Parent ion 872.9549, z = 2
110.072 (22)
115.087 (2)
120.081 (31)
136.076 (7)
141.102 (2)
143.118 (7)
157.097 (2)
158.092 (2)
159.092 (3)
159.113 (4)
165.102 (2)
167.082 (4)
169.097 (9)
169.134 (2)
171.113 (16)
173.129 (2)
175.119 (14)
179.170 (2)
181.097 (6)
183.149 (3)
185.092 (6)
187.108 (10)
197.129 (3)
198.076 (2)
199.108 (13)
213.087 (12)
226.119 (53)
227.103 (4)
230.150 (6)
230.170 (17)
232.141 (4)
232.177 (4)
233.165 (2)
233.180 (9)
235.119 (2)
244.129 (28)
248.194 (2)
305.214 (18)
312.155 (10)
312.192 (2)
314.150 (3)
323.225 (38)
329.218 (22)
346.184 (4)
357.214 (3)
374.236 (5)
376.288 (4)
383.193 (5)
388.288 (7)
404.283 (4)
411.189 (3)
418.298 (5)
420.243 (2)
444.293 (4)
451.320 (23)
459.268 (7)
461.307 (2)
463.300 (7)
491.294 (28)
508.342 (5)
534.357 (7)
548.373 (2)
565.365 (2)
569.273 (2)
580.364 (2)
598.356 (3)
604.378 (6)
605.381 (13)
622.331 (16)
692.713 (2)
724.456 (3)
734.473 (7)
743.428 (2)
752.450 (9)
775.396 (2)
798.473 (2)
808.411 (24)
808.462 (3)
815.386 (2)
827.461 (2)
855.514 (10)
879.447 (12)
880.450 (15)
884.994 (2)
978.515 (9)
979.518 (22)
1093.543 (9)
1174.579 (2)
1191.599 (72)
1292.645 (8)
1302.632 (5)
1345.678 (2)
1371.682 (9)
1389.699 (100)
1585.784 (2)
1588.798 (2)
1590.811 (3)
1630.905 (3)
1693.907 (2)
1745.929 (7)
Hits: {"VSGLPTPDVAWYLNGR": "99%"}
Monoisotopic mass: 1743.8944 Da
Mass error: +0.5 ppm
Matched intensity: 29%
Bond coverage: 12 of 15
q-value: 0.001
Organism: Python bivittatus
Fragment annotation: 136.076 (imm. Y), 158.092 (y1-NH3+), 159.092 (imm. W), 159.113 (a2+), 169.097 (b2-H2O+), 175.119 (y1+), 187.108 (b2+), 226.119 (b3-H2O+), 232.141 (y2+), 244.129 (b3+), 312.155 (int(PDV)), 312.192 (int(LPT)), 329.218 (a4+), 346.184 (y3+), 357.214 (b4+), 383.193 (int(PDVA)), 411.189 (int(PTPD)), 459.268 (y4+), 569.273 (int(PDVAW)), 622.331 (y5+), 808.411 (y6+), 879.447 (y7+), 978.515 (y8+), 1093.543 (y9+), 1371.682 (y12-NH3+)

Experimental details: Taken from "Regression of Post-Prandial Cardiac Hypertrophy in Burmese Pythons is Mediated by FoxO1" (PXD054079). Sampled organism(s): Python bivittatus. Recorded for this sample: material: heart ventricle tissue; mixed: pooled feeding timepoints (TMT multiplex). Protease: trypsin. Instrument for these spectra: Q Exactive HF-X. Fragment m/z values are singly charged equivalents where a charge could be assigned, and as recorded otherwise.